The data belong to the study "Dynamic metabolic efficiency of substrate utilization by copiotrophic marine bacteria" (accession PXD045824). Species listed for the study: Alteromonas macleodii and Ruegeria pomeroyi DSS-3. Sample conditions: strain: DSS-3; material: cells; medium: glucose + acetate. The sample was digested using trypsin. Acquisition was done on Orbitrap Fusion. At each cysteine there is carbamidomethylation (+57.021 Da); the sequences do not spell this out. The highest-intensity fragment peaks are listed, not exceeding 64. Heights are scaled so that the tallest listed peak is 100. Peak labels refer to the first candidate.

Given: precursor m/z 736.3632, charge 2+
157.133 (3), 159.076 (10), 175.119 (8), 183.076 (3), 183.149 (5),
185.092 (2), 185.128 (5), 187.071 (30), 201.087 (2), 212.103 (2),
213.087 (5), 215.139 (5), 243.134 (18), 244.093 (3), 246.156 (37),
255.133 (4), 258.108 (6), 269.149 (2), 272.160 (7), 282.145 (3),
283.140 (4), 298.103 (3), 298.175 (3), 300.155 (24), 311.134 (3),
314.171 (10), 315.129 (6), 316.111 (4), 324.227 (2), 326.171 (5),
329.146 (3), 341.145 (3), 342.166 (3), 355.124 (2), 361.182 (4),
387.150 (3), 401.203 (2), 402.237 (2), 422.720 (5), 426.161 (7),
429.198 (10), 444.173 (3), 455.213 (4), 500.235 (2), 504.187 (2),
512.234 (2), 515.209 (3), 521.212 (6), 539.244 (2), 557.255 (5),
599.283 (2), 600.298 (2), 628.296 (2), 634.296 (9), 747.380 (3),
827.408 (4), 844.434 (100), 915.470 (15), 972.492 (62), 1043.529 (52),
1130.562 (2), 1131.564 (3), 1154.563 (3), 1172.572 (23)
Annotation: y1 +R at 175.119; y2 +A at 246.156; y3 +D at 361.182; y4 +C at 521.212; y5 +L at 634.296; y6 +I at 747.380; y7 +P at 844.434; y7(2+) at 422.720; y8 +A at 915.470; y9 +G at 972.492; y10 +A at 1043.529; y11 +E at 1172.572; b2 +DA at 187.071; b3 +L at 300.155; b4 +E at 429.198; b5 +A at 500.235; b6 +G at 557.255; b7 +A at 628.296; y4-NH3 at 504.187; y7-NH3 at 827.408; y11-H2O at 1154.563; b3-H2O at 282.145; b6-H2O at 539.244; a2 at 159.076; a3 at 272.160; a4 at 401.203; a7 at 600.298; internal-AL-CO at 157.133; internal-EA-H2O at 183.076; internal-AL at 185.128; internal-EA at 201.087; internal-LE-CO at 215.139; internal-LE at 243.134; internal-EAG at 258.108; internal-ALE at 314.171; internal-PIL at 324.227; internal-EAGA at 329.146; internal-PILCD at 599.283
Proposed peptide: DALEAGAPILCDAR, almost certain
Modified residues: only the fixed ones
Formula: C61H102N18O22S
Precursor error: -1.2 ppm
Explained intensity: 85%
Bonds covered: 12 of 13
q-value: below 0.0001
Source protein: Precorrin-8X methylmutase (cobH, Q5LPI3)
Taxon: Ruegeria pomeroyi
Residues whose order the peaks leave open: D1-A2